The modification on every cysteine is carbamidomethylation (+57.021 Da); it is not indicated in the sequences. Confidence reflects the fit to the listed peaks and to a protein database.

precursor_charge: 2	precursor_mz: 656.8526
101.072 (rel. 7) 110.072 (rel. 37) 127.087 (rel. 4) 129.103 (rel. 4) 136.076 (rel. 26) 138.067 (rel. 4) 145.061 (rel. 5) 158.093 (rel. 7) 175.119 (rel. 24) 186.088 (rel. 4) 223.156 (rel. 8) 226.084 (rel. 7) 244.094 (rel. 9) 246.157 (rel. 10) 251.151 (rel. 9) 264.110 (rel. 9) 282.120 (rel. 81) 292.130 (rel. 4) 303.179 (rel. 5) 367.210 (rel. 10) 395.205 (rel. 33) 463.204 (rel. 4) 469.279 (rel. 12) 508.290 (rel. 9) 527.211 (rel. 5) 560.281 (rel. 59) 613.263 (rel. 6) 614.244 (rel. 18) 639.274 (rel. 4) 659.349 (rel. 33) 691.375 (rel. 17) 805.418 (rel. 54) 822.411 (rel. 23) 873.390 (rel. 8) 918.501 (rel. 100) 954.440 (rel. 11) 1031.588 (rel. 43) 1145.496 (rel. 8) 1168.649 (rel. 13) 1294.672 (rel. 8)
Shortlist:
1. SGHIINTSSIAGR (0.99)
Molecular formula: C54H93N19O19
Precursor error: +0.9 ppm
Intensity explained: 62%
Protein: SDR family oxidoreductase (HWQ14_10470, A0A7H8UDR0)
Position in protein: 133-145
Order taken from the database: S1-G2, T7-I10, A11-G12
Annotated peaks:
110.072  imm(H)
145.061  b2
158.093  y1-17
175.119  y1
223.156  int HI-28
251.151  int HI
264.110  b3-18
282.120  b3
303.179  y3
367.210  a4
395.205  b4
508.290  b5
691.375  y7
805.418  y8
918.501  y9
1031.588  y10
1168.649  y11

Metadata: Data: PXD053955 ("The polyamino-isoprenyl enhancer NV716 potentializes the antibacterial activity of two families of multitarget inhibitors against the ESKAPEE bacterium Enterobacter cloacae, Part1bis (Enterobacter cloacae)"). The origin of the sample is Enterobacter cloacae. Sample details: strain: ATCC 23355; material: cell lysate; extract: streptavidin enrichment of click-labelled proteins. The proteins were cleaved with trypsin. Spectra were acquired on Q Exactive Plus. Charge deconvolution was applied to those fragments whose charge was readable.